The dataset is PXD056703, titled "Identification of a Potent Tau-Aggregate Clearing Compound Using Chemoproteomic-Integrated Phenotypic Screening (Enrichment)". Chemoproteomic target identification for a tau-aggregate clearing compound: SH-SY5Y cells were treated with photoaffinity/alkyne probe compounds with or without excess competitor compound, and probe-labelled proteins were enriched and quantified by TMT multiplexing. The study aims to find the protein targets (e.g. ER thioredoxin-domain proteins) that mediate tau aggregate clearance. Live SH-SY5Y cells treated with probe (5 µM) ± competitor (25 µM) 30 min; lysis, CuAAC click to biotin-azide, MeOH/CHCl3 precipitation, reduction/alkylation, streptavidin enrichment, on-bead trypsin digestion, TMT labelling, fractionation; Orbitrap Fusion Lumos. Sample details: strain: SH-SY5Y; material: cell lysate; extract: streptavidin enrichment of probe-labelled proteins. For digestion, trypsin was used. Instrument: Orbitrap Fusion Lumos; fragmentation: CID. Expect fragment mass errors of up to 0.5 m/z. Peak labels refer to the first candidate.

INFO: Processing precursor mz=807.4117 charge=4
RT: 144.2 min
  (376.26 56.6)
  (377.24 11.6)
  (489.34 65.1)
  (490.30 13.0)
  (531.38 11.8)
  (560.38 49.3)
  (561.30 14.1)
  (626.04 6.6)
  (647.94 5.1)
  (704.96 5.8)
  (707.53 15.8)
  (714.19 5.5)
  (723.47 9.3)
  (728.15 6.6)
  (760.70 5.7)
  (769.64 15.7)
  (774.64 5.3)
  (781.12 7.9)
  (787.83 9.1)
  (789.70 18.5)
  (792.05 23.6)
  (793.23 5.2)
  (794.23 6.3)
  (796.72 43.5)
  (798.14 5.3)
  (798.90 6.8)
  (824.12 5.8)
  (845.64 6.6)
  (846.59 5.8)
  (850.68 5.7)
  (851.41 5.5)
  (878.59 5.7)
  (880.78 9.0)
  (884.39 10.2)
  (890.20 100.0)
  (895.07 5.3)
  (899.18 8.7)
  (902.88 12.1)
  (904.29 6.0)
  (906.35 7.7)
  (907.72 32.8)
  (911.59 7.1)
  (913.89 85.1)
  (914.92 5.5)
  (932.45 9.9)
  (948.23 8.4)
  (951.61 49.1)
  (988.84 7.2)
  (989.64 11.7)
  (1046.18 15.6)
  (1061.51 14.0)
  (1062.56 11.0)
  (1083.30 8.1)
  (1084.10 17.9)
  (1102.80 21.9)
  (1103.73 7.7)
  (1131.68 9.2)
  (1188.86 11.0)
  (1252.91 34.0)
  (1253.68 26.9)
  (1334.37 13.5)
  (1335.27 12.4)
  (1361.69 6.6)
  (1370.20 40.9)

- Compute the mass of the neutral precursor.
  Subtract 1.00728 from the m/z and multiply the result by 4: 3225.618 Da.

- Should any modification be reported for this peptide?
  Yes (a TMT 6/10/11-plex tag on K25).

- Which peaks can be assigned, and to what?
  376.26 -> y1+, 489.34 -> y2+, 560.38 -> y3+, 723.47 -> y4+, 851.41 -> y5+, 626.04 -> y9++, 707.53 -> y10++, 845.64 -> y12++, 1061.51 -> b9+, 531.38 -> b9++, 704.96 -> b12++, 769.64 -> b13++, 907.72 -> b15++, 988.84 -> b16++, 1046.18 -> b17++, 1102.80 -> b18++, 1252.91 -> b21++, 1334.37 -> b22++, 1188.86 -> b20++ or y18-NH3++, 377.24 -> y1+ 13C, 490.30 -> y2+ 13C, 561.30 -> y3+ 13C, 1062.56 -> b9+ 13C

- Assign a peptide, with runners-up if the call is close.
  THYIVGYNLPSYEYLYNLGDQYALK[TMT6plex]
Certainty: 0.99
Alternative assignments: n/a

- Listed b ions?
  b9, b12, b13, b15, b16, b17, b18, b21 and b22.

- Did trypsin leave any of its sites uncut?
  No, none.

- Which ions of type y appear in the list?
  y1, y2, y3, y4, y5, y9, y10 and y12.